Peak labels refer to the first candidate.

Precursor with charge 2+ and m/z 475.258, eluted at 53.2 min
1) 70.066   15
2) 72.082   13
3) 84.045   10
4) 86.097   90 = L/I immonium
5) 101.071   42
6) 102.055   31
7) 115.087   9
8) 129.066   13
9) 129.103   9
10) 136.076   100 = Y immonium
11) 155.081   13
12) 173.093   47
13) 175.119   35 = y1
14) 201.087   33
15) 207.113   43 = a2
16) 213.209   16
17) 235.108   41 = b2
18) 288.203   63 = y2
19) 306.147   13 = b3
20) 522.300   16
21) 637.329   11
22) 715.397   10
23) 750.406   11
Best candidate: AYAALGDIR (confidence 0.95)
Modifications: none | Chemical formula: C42H68N12O13 | Bond coverage: 4 of 8 | Precursor neutral mass: 948.501 Da | Order not shown by the fragments: A1-Y2, A4-D7

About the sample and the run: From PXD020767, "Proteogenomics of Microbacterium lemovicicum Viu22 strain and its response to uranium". Sample organism: Microbacterium sp. LEw-1055. Experimental condition: strain: Viu22. Protein cleavage by trypsin. For these measurements the instrument was Q Exactive HF.